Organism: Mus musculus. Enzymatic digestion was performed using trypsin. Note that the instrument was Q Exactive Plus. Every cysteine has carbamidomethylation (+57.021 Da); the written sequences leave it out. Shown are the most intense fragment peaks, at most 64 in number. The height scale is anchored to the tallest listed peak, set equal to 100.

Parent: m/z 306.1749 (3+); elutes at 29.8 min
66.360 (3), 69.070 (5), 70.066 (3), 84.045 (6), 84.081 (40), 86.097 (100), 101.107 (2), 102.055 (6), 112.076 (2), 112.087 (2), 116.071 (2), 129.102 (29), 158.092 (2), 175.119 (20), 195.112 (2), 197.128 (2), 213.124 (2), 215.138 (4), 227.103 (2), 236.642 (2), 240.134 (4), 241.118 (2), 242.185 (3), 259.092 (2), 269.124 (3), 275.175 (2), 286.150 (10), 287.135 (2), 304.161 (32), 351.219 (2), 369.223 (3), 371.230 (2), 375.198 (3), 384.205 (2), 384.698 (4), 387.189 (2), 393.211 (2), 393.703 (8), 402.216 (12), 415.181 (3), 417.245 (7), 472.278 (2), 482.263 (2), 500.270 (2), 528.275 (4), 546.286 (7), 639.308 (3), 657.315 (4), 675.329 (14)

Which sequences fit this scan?
LKEEIER
Estimated confidence: 85%
Lower-ranked matches: another sequence or form (15%)

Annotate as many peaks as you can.
84.045 Imm-E-18 | 84.081 Imm-K-17 | 86.097 Imm-L/I | 101.107 Imm-K | 102.055 Imm-E | 112.087 Imm-R-17 | 158.092 y1-17 | 175.119 y1 | 242.185 b2 | 259.092 internal EE | 286.150 y2-18 | 287.135 y2-17 | 304.161 y2 | 371.230 b3 | 387.189 internal KEE | 393.211 y6-18^2 | 393.703 y6-17^2 | 402.216 y6^2 | 417.245 y3 | 472.278 a4 | 482.263 b4-18 | 500.270 b4 | 528.275 y4-18 | 546.286 y4 | 657.315 y5-18 | 675.329 y5

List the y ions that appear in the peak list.
y1, y2, y3, y4, y5 and y6.

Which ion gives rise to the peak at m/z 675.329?
The peak at m/z 675.329 is assigned to y5, which represents the last 5 residues (EEIER), charge 1+.

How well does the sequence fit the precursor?
The deviation from the calculated m/z of 306.1748 is +0.4 ppm.